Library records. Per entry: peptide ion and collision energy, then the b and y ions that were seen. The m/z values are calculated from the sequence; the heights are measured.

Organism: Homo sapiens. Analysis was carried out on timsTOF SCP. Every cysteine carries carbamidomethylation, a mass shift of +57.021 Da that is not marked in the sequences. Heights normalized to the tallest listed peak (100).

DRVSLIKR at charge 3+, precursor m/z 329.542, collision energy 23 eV
272.135; 55 b2
303.214; 64 y2
371.204; 56 b3
416.298; 87 y3
458.236; 100 b4
529.382; 34 y4
571.320; 62 b5
715.482; 37 y6

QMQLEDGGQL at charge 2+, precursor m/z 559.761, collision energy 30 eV
388.165; 99 b3
489.230; 100 y5
501.249; 48 b4
618.273; 55 y6
630.292; 74 b5
745.319; 97 b6
802.340; 51 b7

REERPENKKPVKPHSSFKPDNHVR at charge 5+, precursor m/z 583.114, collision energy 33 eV
369.188; 100 y6++
411.246; 65 y3
456.220; 96 b7++
525.289; 33 y4
593.802; 54 y10++
640.316; 39 y5
662.331; 51 y11++
737.369; 58 y6

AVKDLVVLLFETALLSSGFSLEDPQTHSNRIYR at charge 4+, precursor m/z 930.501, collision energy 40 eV
299.208; 57 b3
414.235; 52 b4
419.773; 68 b8++
476.315; 45 b9++
527.319; 37 b5
549.850; 60 b10++
614.371; 64 b11++
626.387; 69 b6
636.334; 44 y10++
664.895; 32 b12++
700.413; 43 b13++
725.456; 40 b7
756.955; 71 b14++
758.369; 51 y12++
838.540; 63 b8
857.013; 54 b16++
858.427; 52 y14++
900.529; 5 b17++
929.040; 59 b18++
931.961; 100 y15++
945.501; 20 y7
951.624; 37 b9
960.472; 72 y16++
1003.988; 77 y17++
1047.504; 48 y18++
1104.046; 40 y19++
1160.588; 56 y20++
1196.106; 48 y21++
1246.630; 68 y22++
1311.151; 39 y23++
1384.686; 55 y24++

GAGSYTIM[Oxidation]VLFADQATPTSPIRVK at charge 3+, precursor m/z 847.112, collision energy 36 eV
273.119; 72 b4
436.183; 59 b5
449.279; 93 y8++
499.803; 72 y9++
612.419; 73 y5
797.350; 33 b8
822.459; 52 y15++
897.552; 34 y8
945.511; 100 y17++
1002.053; 68 y18++
1052.577; 91 y19++

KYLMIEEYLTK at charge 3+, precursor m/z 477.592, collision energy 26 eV
248.160; 90 y2
405.250; 58 b3
524.308; 55 y4
536.290; 82 b4
649.374; 100 b5
653.350; 76 y5
782.393; 39 y6
895.477; 76 y7

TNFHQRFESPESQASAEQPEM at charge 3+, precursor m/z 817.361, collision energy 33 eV
376.154; 100 y3
500.225; 55 b4
504.212; 27 y4
633.255; 26 y5
687.315; 57 b11++
791.324; 29 y7
794.861; 31 b13++
830.379; 29 b14++
862.361; 23 y8
873.895; 33 b15++
909.414; 37 b16++
973.935; 42 b17++
1037.964; 54 b18++
1060.496; 23 b8
1147.528; 45 b9

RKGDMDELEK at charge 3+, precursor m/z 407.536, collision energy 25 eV
285.203; 73 b2
342.225; 44 b3
352.163; 100 b6++
389.239; 48 y3
416.685; 99 b7++
440.192; 16 y7++
457.252; 64 b4
518.282; 36 y4
633.309; 53 y5
703.319; 29 b6
832.362; 29 b7
936.398; 55 y8